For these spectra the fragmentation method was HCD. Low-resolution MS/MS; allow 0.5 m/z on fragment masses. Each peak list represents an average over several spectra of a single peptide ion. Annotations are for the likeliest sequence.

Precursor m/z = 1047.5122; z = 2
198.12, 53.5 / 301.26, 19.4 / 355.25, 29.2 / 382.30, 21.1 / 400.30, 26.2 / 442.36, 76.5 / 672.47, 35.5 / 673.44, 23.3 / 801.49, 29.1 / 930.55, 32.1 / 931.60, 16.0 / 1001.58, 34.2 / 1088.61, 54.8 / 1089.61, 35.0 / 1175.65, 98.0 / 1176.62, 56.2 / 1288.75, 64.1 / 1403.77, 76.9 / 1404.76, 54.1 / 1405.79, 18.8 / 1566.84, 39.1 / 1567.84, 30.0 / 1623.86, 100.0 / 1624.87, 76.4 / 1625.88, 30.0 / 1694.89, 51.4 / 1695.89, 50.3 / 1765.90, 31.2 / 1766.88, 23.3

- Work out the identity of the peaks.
  442.36: y4 | 672.47: y6 | 801.49: y7 | 930.55: y8 | 1001.58: y9 | 1088.61: y10 | 1175.65: y11 | 1288.75: y12 | 1403.77: y13 | 1566.84: y14 | 1623.86: y15 | 1694.89: y16 | 1765.90: y17 | 400.30: b5 | 198.12: b3-18 | 382.30: b5-18 | 301.26: a4 | 931.60: y8+i | 1089.61: y10+i | 1176.62: y11+i | 1404.76: y13+i | 1567.84: y14+i | 1624.87: y15+i | 1695.89: y16+i | 1766.88: y17+i

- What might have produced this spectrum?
  GSALAAGYDLSSAEEMVVPAR (prob. 99%)